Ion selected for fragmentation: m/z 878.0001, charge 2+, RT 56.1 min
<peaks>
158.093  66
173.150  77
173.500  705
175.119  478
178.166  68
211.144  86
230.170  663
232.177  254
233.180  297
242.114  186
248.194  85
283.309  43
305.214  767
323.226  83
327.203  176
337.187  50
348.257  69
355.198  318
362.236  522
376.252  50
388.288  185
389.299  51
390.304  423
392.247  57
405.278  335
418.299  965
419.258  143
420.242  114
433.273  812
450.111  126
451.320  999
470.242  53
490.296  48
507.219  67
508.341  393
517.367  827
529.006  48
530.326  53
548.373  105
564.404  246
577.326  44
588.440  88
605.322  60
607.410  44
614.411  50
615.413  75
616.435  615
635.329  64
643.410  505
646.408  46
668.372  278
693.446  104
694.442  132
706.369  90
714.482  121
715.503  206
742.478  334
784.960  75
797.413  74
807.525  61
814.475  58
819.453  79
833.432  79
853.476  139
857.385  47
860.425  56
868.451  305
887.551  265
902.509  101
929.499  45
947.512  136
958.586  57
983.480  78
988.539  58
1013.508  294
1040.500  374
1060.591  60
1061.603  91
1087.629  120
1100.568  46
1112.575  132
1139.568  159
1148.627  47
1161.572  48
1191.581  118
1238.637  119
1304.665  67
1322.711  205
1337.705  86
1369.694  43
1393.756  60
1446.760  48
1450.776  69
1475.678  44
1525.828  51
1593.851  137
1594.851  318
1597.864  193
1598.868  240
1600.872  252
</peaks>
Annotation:
305.214 tag ion
390.304 a1
418.299 b1
451.320 y1
508.341 y2
517.367 b2
588.440 a3
616.435 b3
668.372 y3
715.503 b4
797.413 y4
868.451 y5
887.551 b6
958.586 b7
983.480 y6
1040.500 y7
1087.629 b8
1139.568 y8
1238.637 y9
1337.705 y10
Peptide: [TMTpro]-IVVVGDAEC[Carbamidomethyl]GK[TMTpro]
Match confidence: 99%
Could also be: none close
Modifications: a TMTpro tag on the N-terminus, carbamidomethylation on C9 and a TMTpro tag on K11
Chemical formula: C64[13C]14H133N15[15N]4O23S
Calculated monoisotopic mass: 1753.9894 Da
Precursor mass error: -2.1 ppm
Matched intensity: 38%
From protein: Rho family GTPase 2 (Rnd2, Q5HZE6)
Protein positions: 10-20
Protein's organism: Rattus norvegicus
Measured neutral mass: 1753.986 Da
Order not shown by the fragments: none
Further peaks fit a co-eluting peptide: [TMTpro]-NGETLQISVGK[TMTpro] (2+, m/z 877.52): b3 605.322, y3 607.410, y4 694.442, b4 706.369, y5 807.525, b5 819.453, b6 947.512, b7 1060.591

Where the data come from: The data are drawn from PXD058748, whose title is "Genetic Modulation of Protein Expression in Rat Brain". Sample origin: Rattus norvegicus. The sample: material: whole brain. Proteins were cut into peptides with trypsin. MS/MS on Orbitrap Fusion, fragmentation by HCD.